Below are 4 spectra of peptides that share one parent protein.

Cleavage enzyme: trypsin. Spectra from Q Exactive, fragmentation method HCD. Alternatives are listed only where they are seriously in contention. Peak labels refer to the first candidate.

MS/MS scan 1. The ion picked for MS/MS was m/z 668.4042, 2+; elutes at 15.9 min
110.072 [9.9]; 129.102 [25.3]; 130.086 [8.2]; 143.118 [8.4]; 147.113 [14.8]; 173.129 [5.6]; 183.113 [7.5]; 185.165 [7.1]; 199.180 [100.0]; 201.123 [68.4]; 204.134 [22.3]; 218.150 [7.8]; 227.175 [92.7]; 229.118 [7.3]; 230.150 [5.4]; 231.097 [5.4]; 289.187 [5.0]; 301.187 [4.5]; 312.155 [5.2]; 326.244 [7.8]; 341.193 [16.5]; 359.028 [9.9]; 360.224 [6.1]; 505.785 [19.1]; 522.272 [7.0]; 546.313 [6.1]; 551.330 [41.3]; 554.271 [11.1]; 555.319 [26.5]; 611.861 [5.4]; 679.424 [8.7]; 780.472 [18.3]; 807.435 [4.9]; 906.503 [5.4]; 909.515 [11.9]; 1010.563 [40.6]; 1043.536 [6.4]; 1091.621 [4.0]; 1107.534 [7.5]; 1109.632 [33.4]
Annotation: y1+ = 147.113, y2+ = 204.134, y3+ = 341.193, y5+ = 551.330, y6+ = 679.424, y7+ = 780.472, y8+ = 909.515, y9+ = 1010.563, y9++ = 505.785, y10+ = 1109.632, y10++ = 555.319, y11++ = 611.861, b2+ = 227.175, b3+ = 326.244, y1-H2O+ = 129.102, y1-NH3+ = 130.086, y10-H2O+ = 1091.621, y10-H2O++ = 546.313, a2+ = 199.180, int VT-CO = 173.129, int VT-H2O = 183.113, int VT = 201.123, int TK = 230.150, int TE = 231.097, H immonium = 110.072
Shortlist: {"LIVTETKPLHGK": "99%"}

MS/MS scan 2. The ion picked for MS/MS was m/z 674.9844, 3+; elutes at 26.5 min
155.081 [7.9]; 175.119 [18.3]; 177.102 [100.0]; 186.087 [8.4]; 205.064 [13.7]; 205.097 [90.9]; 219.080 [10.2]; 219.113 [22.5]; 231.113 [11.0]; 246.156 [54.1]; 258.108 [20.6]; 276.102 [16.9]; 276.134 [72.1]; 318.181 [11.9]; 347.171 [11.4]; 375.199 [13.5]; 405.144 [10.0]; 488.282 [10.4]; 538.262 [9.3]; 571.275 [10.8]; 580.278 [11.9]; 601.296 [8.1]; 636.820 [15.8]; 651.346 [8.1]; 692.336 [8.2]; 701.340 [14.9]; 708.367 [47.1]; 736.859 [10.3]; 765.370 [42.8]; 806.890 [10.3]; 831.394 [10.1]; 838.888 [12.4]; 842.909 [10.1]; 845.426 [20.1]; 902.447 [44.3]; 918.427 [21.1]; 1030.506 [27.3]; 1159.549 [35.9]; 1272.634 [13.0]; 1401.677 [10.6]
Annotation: y1+ = 175.119, y2+ = 246.156, y3+ = 375.199, y4+ = 488.282, y5+ = 651.346, y6+ = 708.367, y7+ = 845.426, y8+ = 902.447, y9+ = 1030.506, y10+ = 1159.549, y10++ = 580.278, y11+ = 1272.634, y11++ = 636.820, y12+ = 1401.677, y12++ = 701.340, y13++ = 736.859, y14++ = 765.370, y15++ = 838.888, b2+ = 205.097, b3+ = 276.134, b4+ = 347.171, y10-H2O++ = 571.275, y12-H2O++ = 692.336, y15-CH4SO++ = 806.890, a2+ = 177.102, int QG = 186.087, int M[Oxidation]G = 205.064, int AM[Oxidation] = 219.080, int FA = 219.113, int EQ = 258.108, int AM[Oxidation]G = 276.102, int M[Oxidation]GAE = 405.144
Shortlist: {"GFAAM[Oxidation]GAEIEQGHGYIEAR": "99%"}

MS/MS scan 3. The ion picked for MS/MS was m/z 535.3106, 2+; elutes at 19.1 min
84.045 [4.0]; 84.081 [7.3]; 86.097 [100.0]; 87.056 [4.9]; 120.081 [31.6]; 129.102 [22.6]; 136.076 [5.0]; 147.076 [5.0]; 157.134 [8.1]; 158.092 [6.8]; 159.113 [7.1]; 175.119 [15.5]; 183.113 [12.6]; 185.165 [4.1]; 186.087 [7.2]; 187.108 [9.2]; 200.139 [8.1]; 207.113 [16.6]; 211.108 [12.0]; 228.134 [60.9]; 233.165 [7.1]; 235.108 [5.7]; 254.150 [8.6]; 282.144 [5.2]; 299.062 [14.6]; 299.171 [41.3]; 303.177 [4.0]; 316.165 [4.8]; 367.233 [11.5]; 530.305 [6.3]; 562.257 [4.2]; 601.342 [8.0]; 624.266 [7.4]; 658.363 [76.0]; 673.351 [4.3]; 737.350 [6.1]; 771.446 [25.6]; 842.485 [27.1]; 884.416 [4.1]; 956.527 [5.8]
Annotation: y1+ = 175.119, y2+ = 303.177, y4+ = 530.305, y5+ = 601.342, y6+ = 658.363, y7+ = 771.446, y8+ = 842.485, y9+ = 956.527, b2+ = 228.134, b3+ = 299.171, y1-NH3+ = 158.092, b2-NH3+ = 211.108, b3-NH3+ = 282.144, a2+ = 200.139, int NA = 186.087, Q-NH3 immonium = 84.045, L/I immonium = 86.097, N immonium = 87.056
Shortlist: {"LNALGANIQR": "99%"}

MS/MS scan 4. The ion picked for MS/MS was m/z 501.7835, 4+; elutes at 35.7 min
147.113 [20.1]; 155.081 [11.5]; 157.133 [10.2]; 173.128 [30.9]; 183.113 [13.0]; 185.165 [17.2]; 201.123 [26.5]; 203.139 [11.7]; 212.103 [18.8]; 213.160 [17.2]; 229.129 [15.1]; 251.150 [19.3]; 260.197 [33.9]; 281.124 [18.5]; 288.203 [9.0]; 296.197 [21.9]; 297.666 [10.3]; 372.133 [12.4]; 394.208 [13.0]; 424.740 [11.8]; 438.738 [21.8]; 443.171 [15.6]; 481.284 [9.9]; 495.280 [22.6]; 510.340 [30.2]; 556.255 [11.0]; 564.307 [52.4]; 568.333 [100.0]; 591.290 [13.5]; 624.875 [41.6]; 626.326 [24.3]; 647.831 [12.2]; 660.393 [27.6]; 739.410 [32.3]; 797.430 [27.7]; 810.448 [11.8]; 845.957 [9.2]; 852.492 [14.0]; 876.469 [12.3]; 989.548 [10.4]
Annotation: y1+ = 147.113, y2+ = 260.197, y4+ = 510.340, y10++ = 568.333, y11++ = 624.875, y12++ = 660.393, y15++ = 797.430, y16++ = 845.957, y16+++ = 564.307, b2+ = 201.123, b2-H2O+ = 183.113, b3-H2O+ = 296.197, a2+ = 173.128, int PG = 155.081, int PGG = 212.103, int LH = 251.150, int PGGC[Carbamidomethyl] = 372.133, int PGGC[Carbamidomethyl]A = 443.171, int PGGC[Carbamidomethyl]AI = 556.255
Shortlist: {"ISLPGGC[Carbamidomethyl]AIGTRPVDLHLK": "99%"}

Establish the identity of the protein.
UDP-N-acetylglucosamine 1-carboxyvinyltransferase (murA, A3DIN6, Acetivibrio thermocellus).

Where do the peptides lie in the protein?
LIVTETKPLHGK (4-15), ISLPGGCAIGTRPVDLHLK (112-130), GFAAMGAEIEQGHGYIEAR (131-149), LNALGANIQR (408-417).

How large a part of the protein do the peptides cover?
Sequence coverage: 60/422 residues, 14%.